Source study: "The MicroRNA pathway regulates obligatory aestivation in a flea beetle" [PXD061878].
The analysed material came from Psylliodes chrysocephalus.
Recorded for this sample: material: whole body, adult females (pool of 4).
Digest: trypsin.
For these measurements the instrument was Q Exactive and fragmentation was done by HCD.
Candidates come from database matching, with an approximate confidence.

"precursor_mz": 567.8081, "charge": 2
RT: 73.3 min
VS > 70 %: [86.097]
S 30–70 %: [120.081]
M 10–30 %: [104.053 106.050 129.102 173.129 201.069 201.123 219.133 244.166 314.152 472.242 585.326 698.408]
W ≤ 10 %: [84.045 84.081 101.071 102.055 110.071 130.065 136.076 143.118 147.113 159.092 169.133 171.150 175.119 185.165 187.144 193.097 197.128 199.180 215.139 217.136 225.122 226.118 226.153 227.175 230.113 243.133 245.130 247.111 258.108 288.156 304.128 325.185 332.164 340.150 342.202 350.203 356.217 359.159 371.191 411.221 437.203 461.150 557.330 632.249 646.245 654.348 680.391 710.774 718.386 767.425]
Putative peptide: LTQELLMSLS
Reliability: confident, 99%
Modifications: none; Elemental formula: C49H87N11O17S; Mass error: +1.3 ppm; Matched intensity: 56%; Bond coverage: 6 of 9; Observed mass: 1133.602 Da; Peptide ends: one end was not made by the enzyme; Residues the ladder does not order: L1-T2, Q3-E4, M7-S8
Fragment matches: imm. E-H2O = 84.045; imm. L/I = 86.097; imm. Q = 101.071; imm. E = 102.055; imm. M = 104.053; y1 = 106.050; a2 = 187.144; b2-H2O = 197.128; int. LL-CO = 199.180; y2-H2O = 201.123; b2 = 215.139; int. LM-CO = 217.136; y2 = 219.133; int. EL-H2O = 225.122; int. LL = 227.175; int. TQ = 230.113; int. EL = 243.133; int. LM = 245.130; int. QE = 258.108; y3-H2O = 288.156; int. LMS-H2O = 314.152; b3-H2O = 325.185; int. LMS = 332.164; int. ELL = 356.217; int. TQE = 359.159; int. QEL = 371.191; y4 = 437.203; b4 = 472.242; a5 = 557.330; b5 = 585.326; b6-H2O = 680.391; b6 = 698.408